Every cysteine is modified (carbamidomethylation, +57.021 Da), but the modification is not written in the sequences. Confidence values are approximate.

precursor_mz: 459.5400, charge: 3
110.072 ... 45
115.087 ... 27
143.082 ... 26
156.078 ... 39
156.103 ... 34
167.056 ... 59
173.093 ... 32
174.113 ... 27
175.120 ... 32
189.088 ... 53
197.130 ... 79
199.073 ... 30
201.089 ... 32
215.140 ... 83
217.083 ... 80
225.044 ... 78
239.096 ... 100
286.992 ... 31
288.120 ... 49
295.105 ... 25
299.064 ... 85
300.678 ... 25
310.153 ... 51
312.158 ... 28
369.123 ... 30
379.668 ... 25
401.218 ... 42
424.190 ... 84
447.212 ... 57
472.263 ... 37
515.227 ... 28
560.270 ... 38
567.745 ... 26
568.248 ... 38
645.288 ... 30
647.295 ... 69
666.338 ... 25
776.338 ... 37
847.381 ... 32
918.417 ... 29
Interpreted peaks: immonium H = 110.072, y1 = 156.078, a2 = 215.140, internal-SEA = 288.120, y3 = 310.153, b3-H2O = 312.158, y7-H2O²⁺ = 379.668, y8²⁺ = 424.190, y4 = 447.212, y10-H2O²⁺ = 515.227, y11²⁺ = 567.745, y6 = 647.295, y7 = 776.338, y8 = 847.381, y9 = 918.417
Possible sequences:
#1 ELSEAAEAQ[Deamidated]HGPH | 90%
PTMs: deamidation on Q9 | Formula: C57H85N17O23 | Calculated mass: 1375.6004 Da | Precursor error: -1.6 ppm | Share of listed intensity explained: 38% | Bonds covered: 8 of 12 | Species: Homo sapiens

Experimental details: Organism of origin: Homo sapiens. The peptide ions were fragmented by HCD.